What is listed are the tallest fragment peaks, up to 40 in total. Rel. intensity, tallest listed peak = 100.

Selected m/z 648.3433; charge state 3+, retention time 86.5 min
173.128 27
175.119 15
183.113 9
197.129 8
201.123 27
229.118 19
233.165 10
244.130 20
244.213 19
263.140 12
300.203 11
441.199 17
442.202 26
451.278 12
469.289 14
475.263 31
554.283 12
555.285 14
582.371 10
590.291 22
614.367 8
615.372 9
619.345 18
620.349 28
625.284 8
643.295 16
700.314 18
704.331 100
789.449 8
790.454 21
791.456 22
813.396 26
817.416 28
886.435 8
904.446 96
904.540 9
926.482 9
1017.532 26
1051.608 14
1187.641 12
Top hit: IDVEDALGLLSINDSNVR (very strong)
Mods: none
Elemental formula: C82H139N23O31
Theoretical neutral mass: 1942.0007 Da
Precursor mass error: +3.8 ppm
Explained intensity: 54%
Backbone bonds with an ion: 11 of 17
From protein: phosphatidylinositol 3-kinase (EHI_096560, C4LWG8)
Taxon: Entamoeba histolytica
Precursor neutral mass: 1942.008 Da
Order not shown by the fragments: I1-D2, V3-A6, S15-V17
Assignments: 175.119: y1 | 201.123: a2 | 229.118: b2 | 475.263: y4 | 590.291: y5 | 625.284: b6-H2O | 643.295: b6 | 704.331: y6 | 813.396: b8 | 817.416: y7 | 886.435: y8-H2O | 904.446: y8 | 926.482: b9 | 1017.532: y9 | 1187.641: y11

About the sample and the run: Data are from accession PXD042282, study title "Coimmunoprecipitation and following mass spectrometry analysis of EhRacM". The material is from Entamoeba histolytica HM-1:IMSS. Recorded for this sample: strain: HM-1:IMSS; material: trophozoites; genotype: HA-EhRacM overexpression; treatment: DSP crosslinking; medium: BIS medium; extract: anti-HA co-immunoprecipitation eluate. The digesting enzyme was trypsin. Analysis was carried out on Orbitrap Fusion Lumos.